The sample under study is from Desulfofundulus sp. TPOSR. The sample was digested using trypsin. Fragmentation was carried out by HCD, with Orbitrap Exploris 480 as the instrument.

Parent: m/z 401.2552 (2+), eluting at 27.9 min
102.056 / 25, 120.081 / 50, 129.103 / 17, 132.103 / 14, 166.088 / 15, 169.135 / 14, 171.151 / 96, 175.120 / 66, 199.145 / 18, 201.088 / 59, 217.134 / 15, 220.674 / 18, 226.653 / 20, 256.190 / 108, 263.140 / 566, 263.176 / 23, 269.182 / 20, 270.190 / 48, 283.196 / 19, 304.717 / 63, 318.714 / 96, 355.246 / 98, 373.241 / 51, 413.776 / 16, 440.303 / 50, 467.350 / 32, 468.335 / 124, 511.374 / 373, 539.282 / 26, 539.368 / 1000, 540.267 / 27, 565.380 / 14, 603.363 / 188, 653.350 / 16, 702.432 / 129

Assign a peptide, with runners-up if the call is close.
  VVRLAPF | almost certain, 99%

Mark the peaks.
120.081 [F immonium]; 166.088 [y1]; 171.151 [a2]; 199.145 [b2]; 263.140 [y2]; 270.190 [b5++]; 318.714 [b6++]; 355.246 [b3]; 440.303 [int VRLA]; 468.335 [b4]; 511.374 [a5]; 539.368 [b5]; 603.363 [y5]; 702.432 [y6]